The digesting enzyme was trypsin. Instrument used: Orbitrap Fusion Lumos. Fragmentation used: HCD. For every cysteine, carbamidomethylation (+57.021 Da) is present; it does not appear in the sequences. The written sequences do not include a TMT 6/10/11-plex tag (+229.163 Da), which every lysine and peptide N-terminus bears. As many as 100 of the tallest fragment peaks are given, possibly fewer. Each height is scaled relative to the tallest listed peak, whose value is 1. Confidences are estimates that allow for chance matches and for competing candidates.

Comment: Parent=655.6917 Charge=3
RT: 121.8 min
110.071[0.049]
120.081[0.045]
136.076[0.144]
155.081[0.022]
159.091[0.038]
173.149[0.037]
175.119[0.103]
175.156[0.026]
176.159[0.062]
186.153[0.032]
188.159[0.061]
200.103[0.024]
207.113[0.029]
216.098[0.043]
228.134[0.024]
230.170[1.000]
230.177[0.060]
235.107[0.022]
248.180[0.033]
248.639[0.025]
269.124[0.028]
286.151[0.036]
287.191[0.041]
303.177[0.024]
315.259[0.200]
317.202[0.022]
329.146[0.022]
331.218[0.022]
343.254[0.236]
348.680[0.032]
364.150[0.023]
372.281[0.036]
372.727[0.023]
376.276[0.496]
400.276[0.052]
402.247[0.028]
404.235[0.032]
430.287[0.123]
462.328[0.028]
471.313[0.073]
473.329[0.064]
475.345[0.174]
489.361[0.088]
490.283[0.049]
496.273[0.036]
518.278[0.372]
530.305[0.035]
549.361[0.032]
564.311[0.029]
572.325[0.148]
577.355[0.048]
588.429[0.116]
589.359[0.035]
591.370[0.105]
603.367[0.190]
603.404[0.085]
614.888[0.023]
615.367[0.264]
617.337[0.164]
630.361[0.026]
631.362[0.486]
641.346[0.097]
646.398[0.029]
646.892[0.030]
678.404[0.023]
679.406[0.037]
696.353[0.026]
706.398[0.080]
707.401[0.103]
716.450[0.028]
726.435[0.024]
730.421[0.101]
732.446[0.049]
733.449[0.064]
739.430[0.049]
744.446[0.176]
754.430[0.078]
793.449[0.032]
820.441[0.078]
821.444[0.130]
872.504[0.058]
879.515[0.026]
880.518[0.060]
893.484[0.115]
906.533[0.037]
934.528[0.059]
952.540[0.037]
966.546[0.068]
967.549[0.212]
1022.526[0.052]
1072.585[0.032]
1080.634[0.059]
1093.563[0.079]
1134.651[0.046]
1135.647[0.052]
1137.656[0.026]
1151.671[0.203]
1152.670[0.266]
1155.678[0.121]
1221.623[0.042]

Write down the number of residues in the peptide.
Number of residues: 15.

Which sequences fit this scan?
SSNLIQAEYLSQVQR [99%]

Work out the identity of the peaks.
175.12: y1 +R
303.18: y2 +Q
402.25: y3 +V
530.31: y4 +Q
617.34: y5 +S
730.42: y6 +L
893.48: y7 +Y
1022.53: y8 +E
1093.56: y9 +A
1221.62: y10 +Q
317.20: b1 +S
404.24: b2 +S
518.28: b3 +N
631.36: b4 +L
744.45: b5 +I
872.50: b6 +Q
1072.59: b8 +AE
286.15: y2-NH3
726.44: b5-H2O
490.28: a3
603.37: a4
716.45: a5
329.15: internal QAE
364.15: internal AEY
136.08: Imm-Y
230.17: whole tag
Probable co-eluting peptide: ISFENLK (2+, m/z 654.90): y1 376.28, b2 430.29, y2 489.36, b3 577.36, y3 603.40, b4 706.40, y4 732.45, b5 820.44, y5 879.52, y6 966.55